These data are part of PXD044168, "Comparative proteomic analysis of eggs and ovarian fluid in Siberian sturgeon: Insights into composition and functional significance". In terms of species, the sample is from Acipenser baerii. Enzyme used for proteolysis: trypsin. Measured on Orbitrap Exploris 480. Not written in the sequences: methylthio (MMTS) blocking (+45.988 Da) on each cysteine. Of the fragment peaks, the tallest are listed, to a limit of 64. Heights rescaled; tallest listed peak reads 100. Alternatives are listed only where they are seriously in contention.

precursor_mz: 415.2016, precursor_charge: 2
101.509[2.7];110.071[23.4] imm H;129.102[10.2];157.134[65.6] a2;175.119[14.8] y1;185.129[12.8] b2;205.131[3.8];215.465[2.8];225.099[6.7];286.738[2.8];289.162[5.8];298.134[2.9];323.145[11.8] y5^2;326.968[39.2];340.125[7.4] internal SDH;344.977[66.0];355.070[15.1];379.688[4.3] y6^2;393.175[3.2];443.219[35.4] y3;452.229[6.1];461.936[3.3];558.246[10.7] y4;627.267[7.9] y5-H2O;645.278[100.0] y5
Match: AISDHMR
Match probability: 0.99
Also possible: none in contention
Mods: none; Error: -3.1 ppm; Cleavages seen: 5 of 6; Neutral mass: 828.389 Da; Residues the ladder does not order: H5-M6